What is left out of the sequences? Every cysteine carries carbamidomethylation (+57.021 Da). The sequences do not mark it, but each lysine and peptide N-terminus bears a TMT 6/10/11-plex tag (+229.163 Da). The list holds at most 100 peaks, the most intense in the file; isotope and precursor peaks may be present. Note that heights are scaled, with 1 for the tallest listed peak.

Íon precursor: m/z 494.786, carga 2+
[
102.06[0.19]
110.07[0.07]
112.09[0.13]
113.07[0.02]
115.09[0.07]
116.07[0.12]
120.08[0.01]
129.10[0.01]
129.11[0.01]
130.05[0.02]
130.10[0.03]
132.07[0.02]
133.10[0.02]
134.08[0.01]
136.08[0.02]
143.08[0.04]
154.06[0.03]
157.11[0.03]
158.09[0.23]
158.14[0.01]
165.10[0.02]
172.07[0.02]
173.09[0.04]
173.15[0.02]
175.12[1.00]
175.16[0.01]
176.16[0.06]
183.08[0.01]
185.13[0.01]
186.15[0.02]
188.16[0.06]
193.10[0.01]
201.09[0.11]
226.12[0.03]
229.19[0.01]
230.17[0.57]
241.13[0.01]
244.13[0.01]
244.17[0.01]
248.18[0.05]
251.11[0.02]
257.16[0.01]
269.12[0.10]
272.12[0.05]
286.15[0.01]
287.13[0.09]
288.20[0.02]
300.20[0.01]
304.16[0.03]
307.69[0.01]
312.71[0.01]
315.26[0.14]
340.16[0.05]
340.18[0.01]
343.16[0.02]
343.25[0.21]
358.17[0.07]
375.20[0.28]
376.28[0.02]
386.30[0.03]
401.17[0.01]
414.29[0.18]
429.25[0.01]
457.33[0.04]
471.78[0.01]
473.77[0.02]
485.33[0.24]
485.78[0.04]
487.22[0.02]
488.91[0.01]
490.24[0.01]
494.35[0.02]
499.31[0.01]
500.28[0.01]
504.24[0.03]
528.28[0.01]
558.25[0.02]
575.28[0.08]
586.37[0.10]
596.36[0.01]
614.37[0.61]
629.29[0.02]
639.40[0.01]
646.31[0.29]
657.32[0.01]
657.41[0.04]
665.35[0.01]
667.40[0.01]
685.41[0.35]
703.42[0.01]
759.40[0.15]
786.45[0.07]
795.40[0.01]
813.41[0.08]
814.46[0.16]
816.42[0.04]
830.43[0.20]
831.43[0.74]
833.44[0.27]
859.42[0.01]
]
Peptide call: LAAEAER (very high, 99%)
Modified residues: only the fixed ones
Calculated mass: 987.5552 Da
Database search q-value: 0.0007
Observed mass: 987.557 Da
Peak assignments: immonium E 102.06 | immonium R-NH3 112.09 | int(AA-CO) 115.09 | immonium R 129.11 | int(AA) 143.08 | y1-H2O 157.11 | y1-NH3 158.09 | int(AE-CO) 173.09 | y1 175.12 | int(AE-H2O) 183.08 | int(AE) 201.09 | whole tag 230.17 | int(AAE) 272.12 | y2-H2O 286.15 | y2-NH3 287.13 | y2 304.16 | a1 315.26 | int(AAEA) 343.16 | b1 343.25 | y3-NH3 358.17 | y3 375.20 | a2 386.30 | int(AEAE) 401.17 | b2 414.29 | a3 457.33 | b3 485.33 | precursor-H2O^2+ 485.78 | y4-NH3 487.22 | y4 504.24 | y5-NH3 558.25 | y5 575.28 | a4 586.37 | b4-H2O 596.36 | b4 614.37 | y6-NH3 629.29 | y6 646.31 | a5 657.41 | b5-H2O 667.40 | b5 685.41 | a6 786.45 | b6 814.46

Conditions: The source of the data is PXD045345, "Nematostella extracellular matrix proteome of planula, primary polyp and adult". Organism of origin: Nematostella vectensis. Recorded for this sample: material: decellularized mesoglea (extracellular matrix). Cleavage enzyme: trypsin. Run on Q Exactive.